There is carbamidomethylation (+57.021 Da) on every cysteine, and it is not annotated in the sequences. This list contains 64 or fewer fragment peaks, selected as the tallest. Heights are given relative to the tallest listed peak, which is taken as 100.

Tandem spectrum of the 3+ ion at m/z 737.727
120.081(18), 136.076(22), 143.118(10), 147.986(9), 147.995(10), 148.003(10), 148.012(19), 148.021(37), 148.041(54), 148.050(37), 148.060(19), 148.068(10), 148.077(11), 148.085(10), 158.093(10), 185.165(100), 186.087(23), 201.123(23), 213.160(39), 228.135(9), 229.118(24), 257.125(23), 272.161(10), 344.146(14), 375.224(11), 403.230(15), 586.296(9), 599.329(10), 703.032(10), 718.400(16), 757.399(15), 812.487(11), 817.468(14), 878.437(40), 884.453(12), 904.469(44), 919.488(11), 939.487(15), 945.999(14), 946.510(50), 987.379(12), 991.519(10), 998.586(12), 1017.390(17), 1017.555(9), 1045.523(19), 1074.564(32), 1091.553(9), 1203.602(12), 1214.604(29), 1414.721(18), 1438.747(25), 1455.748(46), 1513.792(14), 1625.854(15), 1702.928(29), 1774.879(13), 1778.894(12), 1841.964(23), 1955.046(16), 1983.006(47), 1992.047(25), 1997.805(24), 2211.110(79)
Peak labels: 120.08 [immonium F] | 136.08 [immonium Y] | 158.09 [a2] | 186.09 [b2] | 257.13 [b3] | 757.40 [y13++] | 919.49 [y8-H2O] | 1214.60 [y10] | 1414.72 [y12] | 1513.79 [y13] | 1841.96 [y16] | 1955.05 [y17]
Best match: NAALNTIVTVYNVHGDQVFK[+8.0142]
Probability: 65%
Not ruled out: something else (35%)
Observed mass: 2210.159 Da

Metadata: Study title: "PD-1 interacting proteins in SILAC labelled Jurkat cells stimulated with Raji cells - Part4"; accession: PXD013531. Species of origin: Homo sapiens. The protease used was trypsin. The experiment used Orbitrap Fusion Lumos as its mass spectrometer. Where isotope peaks gave a fragment's charge, it was converted to its singly charged m/z.